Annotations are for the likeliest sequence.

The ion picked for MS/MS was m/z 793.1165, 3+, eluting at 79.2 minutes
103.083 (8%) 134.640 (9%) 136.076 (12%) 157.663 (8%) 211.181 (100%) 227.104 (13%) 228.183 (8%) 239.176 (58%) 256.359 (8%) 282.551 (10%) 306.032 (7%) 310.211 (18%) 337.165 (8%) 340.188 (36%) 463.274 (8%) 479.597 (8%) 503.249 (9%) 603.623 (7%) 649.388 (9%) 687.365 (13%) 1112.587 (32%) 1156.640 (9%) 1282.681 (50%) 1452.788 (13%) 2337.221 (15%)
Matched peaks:
  1112.59 y11
  1282.68 y13
  1452.79 y15
  239.18 b2
  310.21 b3
  649.39 b6
  211.18 a2
  340.19 internal-PEL
  503.25 internal-PELY
  687.37 internal-PELYIA
  136.08 immonium Y
Hits:
#1 (+26)-IVAPELYIAVGISGAIQHLAGMK, 0.40

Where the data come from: The sample originates from Homo sapiens. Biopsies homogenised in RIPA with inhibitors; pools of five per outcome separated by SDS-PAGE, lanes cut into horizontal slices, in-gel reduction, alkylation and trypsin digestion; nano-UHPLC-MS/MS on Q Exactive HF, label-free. The sample: run type: fraction series; material: kidney cortex biopsy, pooled; fraction: gel slice 17. Protein cleavage by trypsin. Instrument of acquisition: Q Exactive HF.